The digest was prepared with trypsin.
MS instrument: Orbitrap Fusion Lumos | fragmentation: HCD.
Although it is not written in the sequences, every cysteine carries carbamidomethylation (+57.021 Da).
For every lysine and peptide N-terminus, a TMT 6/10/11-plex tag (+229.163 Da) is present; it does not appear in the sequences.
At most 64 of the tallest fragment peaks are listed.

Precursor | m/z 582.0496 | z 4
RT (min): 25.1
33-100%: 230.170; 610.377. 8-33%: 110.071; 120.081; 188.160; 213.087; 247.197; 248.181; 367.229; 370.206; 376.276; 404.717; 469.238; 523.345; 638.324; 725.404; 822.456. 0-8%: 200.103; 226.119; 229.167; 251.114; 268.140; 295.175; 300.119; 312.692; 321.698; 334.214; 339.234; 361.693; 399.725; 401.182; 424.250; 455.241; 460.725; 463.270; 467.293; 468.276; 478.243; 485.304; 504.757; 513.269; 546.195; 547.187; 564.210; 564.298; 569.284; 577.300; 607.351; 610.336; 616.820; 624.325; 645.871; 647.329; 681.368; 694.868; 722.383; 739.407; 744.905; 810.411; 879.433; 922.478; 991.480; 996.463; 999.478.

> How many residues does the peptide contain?
15 residues.

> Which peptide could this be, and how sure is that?
HTRDS[Phospho]EAQRLPDSFK (high, 99%)

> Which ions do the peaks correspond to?
110.07: imm(H), 120.08: imm(F), 200.10: int AQ, 213.09: int PD, 230.17: tag ion, 300.12: int PDS, 312.69: b3^2, 339.23: a1, 361.69: b4-NH3^2, 367.23: b1, 370.21: b4^2, 376.28: y1, 404.72: b5-H3PO4^2, 468.28: b2, 469.24: b6-H3PO4^2, 504.76: b7-H3PO4^2, 523.35: y2, 607.35: b3-NH3, 610.38: y3, 645.87: y9^2, 722.38: b4-NH3, 725.40: y4, 739.41: b4, 744.91: y11-H3PO4^2, 822.46: y5

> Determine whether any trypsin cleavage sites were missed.
The enzyme failed to cut after R3 and R9, giving a count of 2.

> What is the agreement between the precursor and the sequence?
Calculated m/z 582.0493 implies an error of +0.6 ppm.

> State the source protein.
Stomatin (STOM, P27105), residues 6 to 20.